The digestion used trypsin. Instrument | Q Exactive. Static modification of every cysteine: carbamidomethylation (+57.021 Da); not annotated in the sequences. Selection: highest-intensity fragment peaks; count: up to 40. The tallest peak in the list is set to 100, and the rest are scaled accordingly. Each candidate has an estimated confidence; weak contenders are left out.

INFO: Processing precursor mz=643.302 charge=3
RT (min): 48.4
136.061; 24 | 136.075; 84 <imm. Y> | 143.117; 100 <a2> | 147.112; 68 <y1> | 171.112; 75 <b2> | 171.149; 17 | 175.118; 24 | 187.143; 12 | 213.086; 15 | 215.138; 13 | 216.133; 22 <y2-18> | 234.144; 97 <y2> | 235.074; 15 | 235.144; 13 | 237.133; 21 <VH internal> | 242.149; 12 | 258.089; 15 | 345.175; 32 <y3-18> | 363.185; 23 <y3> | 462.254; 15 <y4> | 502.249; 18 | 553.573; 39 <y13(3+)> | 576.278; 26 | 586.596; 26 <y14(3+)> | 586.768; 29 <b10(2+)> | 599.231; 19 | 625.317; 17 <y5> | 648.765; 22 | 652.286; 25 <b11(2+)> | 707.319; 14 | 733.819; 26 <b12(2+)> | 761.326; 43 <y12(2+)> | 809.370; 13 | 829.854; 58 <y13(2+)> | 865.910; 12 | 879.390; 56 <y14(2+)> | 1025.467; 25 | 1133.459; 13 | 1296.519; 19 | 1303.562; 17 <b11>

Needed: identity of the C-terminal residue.
The residue is lysine (K).

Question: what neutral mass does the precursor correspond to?
1926.884 Da = 3 × (m/z − 1.00728).

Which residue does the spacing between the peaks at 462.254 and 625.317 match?
Observed difference: 163.063. Matching residue: tyrosine (Y). Residue mass: 163.063.

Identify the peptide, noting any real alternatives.
AVVHYRDDESMYVESK, 99%